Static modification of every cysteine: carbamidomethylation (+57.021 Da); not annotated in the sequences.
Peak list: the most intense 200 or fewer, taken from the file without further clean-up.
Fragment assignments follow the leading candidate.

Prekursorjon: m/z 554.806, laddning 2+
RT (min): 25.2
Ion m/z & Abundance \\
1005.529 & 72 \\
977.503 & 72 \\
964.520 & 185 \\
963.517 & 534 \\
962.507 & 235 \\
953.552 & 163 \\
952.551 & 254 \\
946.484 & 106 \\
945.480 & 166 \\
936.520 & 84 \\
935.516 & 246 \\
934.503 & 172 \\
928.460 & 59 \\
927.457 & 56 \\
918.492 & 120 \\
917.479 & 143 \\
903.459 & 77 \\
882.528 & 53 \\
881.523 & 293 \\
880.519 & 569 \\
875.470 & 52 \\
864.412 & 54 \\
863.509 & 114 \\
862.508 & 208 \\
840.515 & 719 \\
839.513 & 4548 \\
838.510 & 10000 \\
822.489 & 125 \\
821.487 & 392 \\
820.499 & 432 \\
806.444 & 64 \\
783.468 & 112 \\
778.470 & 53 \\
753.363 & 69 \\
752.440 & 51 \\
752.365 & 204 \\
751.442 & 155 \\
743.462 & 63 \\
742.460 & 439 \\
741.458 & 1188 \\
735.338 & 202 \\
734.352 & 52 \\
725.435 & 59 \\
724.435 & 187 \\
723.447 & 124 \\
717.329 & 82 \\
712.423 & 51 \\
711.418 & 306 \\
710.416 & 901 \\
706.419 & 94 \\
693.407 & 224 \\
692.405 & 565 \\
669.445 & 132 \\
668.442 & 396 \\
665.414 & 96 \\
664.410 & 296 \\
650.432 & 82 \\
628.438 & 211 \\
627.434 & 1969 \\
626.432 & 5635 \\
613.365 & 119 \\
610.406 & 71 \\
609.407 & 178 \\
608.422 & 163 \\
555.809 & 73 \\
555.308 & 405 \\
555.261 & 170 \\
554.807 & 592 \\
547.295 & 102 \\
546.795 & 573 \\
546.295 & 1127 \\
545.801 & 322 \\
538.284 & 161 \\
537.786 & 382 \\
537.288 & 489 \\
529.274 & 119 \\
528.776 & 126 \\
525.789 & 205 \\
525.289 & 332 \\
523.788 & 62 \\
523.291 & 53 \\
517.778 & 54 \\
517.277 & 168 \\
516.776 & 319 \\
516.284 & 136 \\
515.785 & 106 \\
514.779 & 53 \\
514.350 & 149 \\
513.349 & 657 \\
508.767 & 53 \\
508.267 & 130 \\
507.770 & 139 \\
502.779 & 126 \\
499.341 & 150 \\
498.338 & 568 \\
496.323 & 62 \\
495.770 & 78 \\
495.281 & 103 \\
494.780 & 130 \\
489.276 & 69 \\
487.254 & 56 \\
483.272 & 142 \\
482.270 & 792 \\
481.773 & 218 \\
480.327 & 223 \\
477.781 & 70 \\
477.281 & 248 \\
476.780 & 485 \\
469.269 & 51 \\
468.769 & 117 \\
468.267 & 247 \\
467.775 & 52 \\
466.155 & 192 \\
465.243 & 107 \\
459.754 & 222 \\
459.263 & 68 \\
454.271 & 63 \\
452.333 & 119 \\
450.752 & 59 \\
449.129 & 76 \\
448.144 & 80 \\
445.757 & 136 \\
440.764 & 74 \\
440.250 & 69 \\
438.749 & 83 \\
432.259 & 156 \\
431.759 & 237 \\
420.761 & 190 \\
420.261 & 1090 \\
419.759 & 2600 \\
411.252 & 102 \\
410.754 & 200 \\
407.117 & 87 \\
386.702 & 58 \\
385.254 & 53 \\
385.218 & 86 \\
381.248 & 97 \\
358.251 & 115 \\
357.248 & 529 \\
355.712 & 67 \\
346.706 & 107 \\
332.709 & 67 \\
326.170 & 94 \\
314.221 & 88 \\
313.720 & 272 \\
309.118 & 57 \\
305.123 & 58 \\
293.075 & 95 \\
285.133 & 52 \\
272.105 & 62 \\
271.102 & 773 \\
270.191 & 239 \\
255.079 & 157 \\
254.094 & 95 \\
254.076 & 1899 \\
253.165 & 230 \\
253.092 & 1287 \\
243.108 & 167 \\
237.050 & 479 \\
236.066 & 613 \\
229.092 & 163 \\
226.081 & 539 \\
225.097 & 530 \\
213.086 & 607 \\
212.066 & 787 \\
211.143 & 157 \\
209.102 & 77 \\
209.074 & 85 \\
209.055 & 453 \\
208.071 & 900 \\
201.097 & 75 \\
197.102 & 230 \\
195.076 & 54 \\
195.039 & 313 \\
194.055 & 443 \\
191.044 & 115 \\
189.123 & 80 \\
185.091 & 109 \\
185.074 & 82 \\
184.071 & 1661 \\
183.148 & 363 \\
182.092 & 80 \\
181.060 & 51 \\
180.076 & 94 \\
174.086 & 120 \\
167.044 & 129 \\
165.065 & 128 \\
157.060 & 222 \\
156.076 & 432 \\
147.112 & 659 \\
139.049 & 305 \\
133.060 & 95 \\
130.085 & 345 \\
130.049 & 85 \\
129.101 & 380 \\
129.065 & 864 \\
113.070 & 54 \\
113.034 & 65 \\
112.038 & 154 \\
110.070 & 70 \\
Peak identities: 147.11 y1+ +K, 357.25 y3+ +PI, 513.35 y4+ +R, 626.43 y5+ +L, 313.72 y5++, 741.46 y6+ +D, 838.51 y7+ +P, 419.76 y7++, 952.55 y8+ +N, 476.78 y8++, 157.06 b1+ +[Acetyl]-N, 271.10 b2+ +N, 752.37 b6+, 962.51 b8+ +PI, 129.10 y1-H2O+, 130.09 y1-NH3+, 496.32 y4-NH3+, 609.41 y5-NH3+, 723.45 y6-H2O+, 724.44 y6-NH3+, 820.50 y7-H2O+, 821.49 y7-NH3+, 410.75 y7-H2O++, 467.78 y8-H2O++, 468.27 y8-NH3++, 253.09 b2-H2O+, 254.08 b2-NH3+, 466.16 b4-NH3+, 734.35 b6-H2O+, 735.34 b6-NH3+, 945.48 b8-NH3+, 129.07 a1+, 243.11 a2+, 934.50 a8+, 545.80 p-H2O++, 546.30 p-NH3++, 554.81 p++, 183.15 internal PI-CO, 185.09 internal PD-CO, 211.14 internal PI, 213.09 internal PD, 270.19 internal LR, 326.17 internal PDL, 385.22 internal DLR, 480.33 internal LRPI, 482.27 internal PDLR, 692.41 internal PDLRPI, 254.09 b2-H2O+ isotope, 255.08 b2-NH3+ isotope, 272.11 b2+ isotope, 314.22 y5++ isotope, 358.25 y3+ isotope, 411.25 y7-H2O++ isotope, 420.26 y7++ isotope, 420.76 y7++ 2nd isotope, 468.77 y8-NH3++ isotope, 469.27 y8-NH3++ 2nd isotope, 477.28 y8++ isotope, 477.78 y8++ 2nd isotope, 483.27 internal PDLR isotope, 514.35 y4+ isotope, 546.80 p-NH3++ isotope, 547.30 p-NH3++ 2nd isotope, 555.31 p++ isotope, 555.81 p++ 2nd isotope, 610.41 y5-NH3+ isotope, 627.43 y5+ isotope, 628.44 y5+ 2nd isotope, 693.41 internal PDLRPI isotope, 725.44 y6-NH3+ isotope, 742.46 y6+ isotope, 743.46 y6+ 2nd isotope, 753.36 b6+ isotope, 822.49 y7-NH3+ isotope, 839.51 y7+ isotope, 840.52 y7+ 2nd isotope, 946.48 b8-NH3+ isotope, 953.55 y8+ isotope
Sequence: [Acetyl]-NNPDLRPIK (confidence 70%) or something unlisted (confidence 30%)
Neutral mass: 1107.597 Da

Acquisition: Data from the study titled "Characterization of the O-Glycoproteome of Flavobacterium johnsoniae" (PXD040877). The biological material was derived from Flavobacterium johnsoniae UW101. Peptides were generated by digestion with trypsin. MS used: Orbitrap Fusion Lumos.